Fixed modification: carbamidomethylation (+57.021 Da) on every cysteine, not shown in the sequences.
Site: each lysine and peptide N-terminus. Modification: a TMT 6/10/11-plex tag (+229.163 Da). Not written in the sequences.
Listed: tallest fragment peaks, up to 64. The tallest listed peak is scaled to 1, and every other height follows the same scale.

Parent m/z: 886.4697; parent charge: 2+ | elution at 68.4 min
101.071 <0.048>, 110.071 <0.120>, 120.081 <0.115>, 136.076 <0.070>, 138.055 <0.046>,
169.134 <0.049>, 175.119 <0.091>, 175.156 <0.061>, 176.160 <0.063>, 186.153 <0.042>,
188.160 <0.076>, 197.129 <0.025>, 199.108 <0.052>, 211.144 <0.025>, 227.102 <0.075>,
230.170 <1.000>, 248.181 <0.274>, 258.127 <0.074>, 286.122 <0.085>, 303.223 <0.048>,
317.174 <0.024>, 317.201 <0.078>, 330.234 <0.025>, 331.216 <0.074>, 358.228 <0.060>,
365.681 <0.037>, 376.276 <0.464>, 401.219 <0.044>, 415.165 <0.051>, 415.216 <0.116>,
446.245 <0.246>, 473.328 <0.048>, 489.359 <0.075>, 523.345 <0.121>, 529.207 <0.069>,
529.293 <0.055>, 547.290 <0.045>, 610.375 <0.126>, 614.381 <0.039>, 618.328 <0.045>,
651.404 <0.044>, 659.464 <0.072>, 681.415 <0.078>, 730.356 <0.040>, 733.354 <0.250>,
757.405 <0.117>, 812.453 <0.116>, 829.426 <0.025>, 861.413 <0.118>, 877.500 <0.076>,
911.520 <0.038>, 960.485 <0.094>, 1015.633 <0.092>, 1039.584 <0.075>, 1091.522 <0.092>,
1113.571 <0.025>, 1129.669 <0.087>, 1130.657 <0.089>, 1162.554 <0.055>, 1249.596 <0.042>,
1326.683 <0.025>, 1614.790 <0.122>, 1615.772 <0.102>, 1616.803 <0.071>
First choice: TDTADQVMASFK
Reliability: very high, 99%
PTMs: only the fixed ones; Chemical formula: C71[13C]8H128N16[15N]2O25S; Theoretical neutral mass: 1770.9228 Da; Precursor error: +1.2 ppm; Cleavages seen: 11 of 11; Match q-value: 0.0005; Protein's organism: Oreochromis niloticus; Measured neutral mass: 1770.925 Da; Residues whose order the peaks leave open: none
Peak identities:
101.071 <0.048> "imm Q", 110.071 <0.120> "?", 120.081 <0.115> "imm F", 136.076 <0.070> "?", 138.055 <0.046> "?",
169.134 <0.049> "?", 175.119 <0.091> "?", 175.156 <0.061> "?", 176.160 <0.063> "?", 186.153 <0.042> "?",
188.160 <0.076> "?", 197.129 <0.025> "?", 199.108 <0.052> "?", 211.144 <0.025> "?", 227.102 <0.075> "?",
230.170 <1.000> "whole tag", 248.181 <0.274> "?", 258.127 <0.074> "?", 286.122 <0.085> "?", 303.223 <0.048> "a1",
317.174 <0.024> "?", 317.201 <0.078> "?", 330.234 <0.025> "?", 331.216 <0.074> "b1", 358.228 <0.060> "?",
365.681 <0.037> "?", 376.276 <0.464> "y1", 401.219 <0.044> "?", 415.165 <0.051> "?", 415.216 <0.116> "?",
446.245 <0.246> "b2", 473.328 <0.048> "?", 489.359 <0.075> "?", 523.345 <0.121> "y2", 529.207 <0.069> "?",
529.293 <0.055> "?", 547.290 <0.045> "b3", 610.375 <0.126> "y3", 614.381 <0.039> "?", 618.328 <0.045> "b4",
651.404 <0.044> "?", 659.464 <0.072> "?", 681.415 <0.078> "y4", 730.356 <0.040> "?", 733.354 <0.250> "b5",
757.405 <0.117> "?", 812.453 <0.116> "y5", 829.426 <0.025> "?", 861.413 <0.118> "b6", 877.500 <0.076> "?",
911.520 <0.038> "y6", 960.485 <0.094> "b7", 1015.633 <0.092> "?", 1039.584 <0.075> "y7", 1091.522 <0.092> "b8",
1113.571 <0.025> "?", 1129.669 <0.087> "?", 1130.657 <0.089> "?", 1162.554 <0.055> "b9", 1249.596 <0.042> "b10",
1326.683 <0.025> "y10", 1614.790 <0.122> "?", 1615.772 <0.102> "?", 1616.803 <0.071> "?"

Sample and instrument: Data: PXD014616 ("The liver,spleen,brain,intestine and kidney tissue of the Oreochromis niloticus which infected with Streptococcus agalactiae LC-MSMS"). Sampled organism(s): Oreochromis niloticus niloticus. Sample details: fraction: 10. Digest: trypsin. Data were collected with HCD fragmentation on Q Exactive.